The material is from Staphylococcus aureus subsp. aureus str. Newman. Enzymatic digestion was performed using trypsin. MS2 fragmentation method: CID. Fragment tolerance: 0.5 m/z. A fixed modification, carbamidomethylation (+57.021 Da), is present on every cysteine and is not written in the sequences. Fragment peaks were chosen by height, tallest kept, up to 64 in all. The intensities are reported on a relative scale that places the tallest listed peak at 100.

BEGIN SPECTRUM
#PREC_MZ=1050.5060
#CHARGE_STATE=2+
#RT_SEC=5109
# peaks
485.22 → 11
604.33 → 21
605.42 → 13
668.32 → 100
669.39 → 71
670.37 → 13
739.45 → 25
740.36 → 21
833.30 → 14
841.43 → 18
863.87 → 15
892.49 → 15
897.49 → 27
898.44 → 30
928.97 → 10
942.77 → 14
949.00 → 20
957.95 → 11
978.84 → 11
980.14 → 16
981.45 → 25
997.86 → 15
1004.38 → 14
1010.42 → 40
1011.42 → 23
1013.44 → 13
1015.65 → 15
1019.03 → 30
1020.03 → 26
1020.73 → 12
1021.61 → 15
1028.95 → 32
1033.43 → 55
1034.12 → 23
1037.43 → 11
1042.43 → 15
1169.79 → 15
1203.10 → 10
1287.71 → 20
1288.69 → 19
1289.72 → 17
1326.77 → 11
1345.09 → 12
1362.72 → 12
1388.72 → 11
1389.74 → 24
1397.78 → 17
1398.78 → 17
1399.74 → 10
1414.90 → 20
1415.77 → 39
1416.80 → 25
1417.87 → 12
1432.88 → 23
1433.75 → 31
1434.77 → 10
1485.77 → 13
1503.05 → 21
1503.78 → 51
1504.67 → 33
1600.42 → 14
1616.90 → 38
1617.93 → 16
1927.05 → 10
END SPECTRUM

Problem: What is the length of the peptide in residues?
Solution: 19 residues.

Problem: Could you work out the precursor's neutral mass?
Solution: Using (m/z − 1.00728) × 2, the mass is 2098.997 Da.

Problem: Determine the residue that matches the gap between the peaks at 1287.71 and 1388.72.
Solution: The gap amounts to 101.01; the matching residue is threonine (T) at residue mass 101.05.

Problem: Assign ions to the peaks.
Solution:
668.32,y5
739.45,y6
897.49,y8
1287.71,y11
1388.72,y12
928.97,y16²⁺
485.22,b5
1432.88,b14
1485.77,y13-NH3
1414.90,b14-H2O
1415.77,b14-NH3
1042.43,p-NH3²⁺
1288.69,y11 iso1
1416.80,b14-NH3 iso1

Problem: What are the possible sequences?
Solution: SVGIQINTNEFGTAPM[Oxidation]YNK
Assignment confidence: secure
Alternatives: none found

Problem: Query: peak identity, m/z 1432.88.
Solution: m/z 1432.88 is b14: the first 14 residues (SVGIQINTNEFGTA), charge 1+.

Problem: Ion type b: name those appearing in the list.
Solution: b5 and b14.